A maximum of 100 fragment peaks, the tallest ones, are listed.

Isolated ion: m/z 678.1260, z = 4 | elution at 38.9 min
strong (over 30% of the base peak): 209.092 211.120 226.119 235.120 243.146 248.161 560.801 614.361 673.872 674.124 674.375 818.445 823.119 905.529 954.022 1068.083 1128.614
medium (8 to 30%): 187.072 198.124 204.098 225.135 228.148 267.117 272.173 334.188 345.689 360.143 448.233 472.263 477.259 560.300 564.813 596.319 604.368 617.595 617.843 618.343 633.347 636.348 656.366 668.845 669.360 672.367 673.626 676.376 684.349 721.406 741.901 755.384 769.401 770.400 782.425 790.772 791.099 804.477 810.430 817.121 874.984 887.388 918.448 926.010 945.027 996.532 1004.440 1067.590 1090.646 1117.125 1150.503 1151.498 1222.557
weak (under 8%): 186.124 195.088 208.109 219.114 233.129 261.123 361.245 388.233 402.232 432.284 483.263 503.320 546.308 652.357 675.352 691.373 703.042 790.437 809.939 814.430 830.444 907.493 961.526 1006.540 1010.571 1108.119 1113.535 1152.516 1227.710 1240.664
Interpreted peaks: y2 = 248.16 | y3 = 361.25 | y4 = 432.28 | y5 = 503.32 | y6 = 604.37 | y8 = 804.48 | y9 = 905.53 | y11 = 1090.65 | y12 = 1227.71 | y12++ = 614.36 | y14++ = 721.41 | y16++ = 818.45 | y17++ = 874.98 | y19++ = 954.02 | y19+++ = 636.35 | y20++ = 1010.57 | y21++ = 1067.59 | y22++ = 1117.13 | y23+++ = 790.77 | y24+++ = 823.12 | y24++++ = 617.60 | b2 = 243.15 | b4 = 477.26 | b6++ = 345.69 | b7++ = 402.23 | b9 = 961.53 | b14++ = 741.90 | b15++ = 810.43 | y16-NH3++ = 809.94 | y19-H2O++ = 945.03 | y22-H2O++ = 1108.12 | b2-H2O = 225.14 | b2-NH3 = 226.12 | b6-H2O = 672.37 | b9-H2O++ = 472.26 | prec-H2O++++ = 673.63 | prec-NH3++++ = 673.87 | int. GK = 186.12 | int. GH = 195.09 | int. PH = 235.12 | int. PHV = 334.19 | int. PHVN = 448.23 | y24++++ isotope = 617.84 | prec-NH3++++ isotope = 674.12 | prec-NH3++++ 2nd isotope = 674.38 | y21++ isotope = 1068.08
Plausible peptides:
1. NKPHVNIGTIGHVDHGKTSLTAAITK | 99%
PTMs: none; Molecular formula: C118H197N37O36; Calculated monoisotopic mass: 2708.4722 Da; Error: +1.0 ppm; Share of listed intensity explained: 53%; Bond coverage: 18 of 25; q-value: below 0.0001; Measured neutral mass: 2708.475 Da; Order not fixed by the main ion series: N1-K2, G8-T9, G11-H12, V13-D14, G16-K17, S19-L20, T25-K26

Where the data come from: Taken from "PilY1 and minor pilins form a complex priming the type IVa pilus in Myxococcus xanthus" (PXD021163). The sample was sourced from Myxococcus xanthus DK 1622. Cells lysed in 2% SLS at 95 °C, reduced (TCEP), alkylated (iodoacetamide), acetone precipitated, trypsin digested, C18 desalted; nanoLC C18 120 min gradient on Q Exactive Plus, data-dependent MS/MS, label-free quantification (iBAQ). The digestion used trypsin.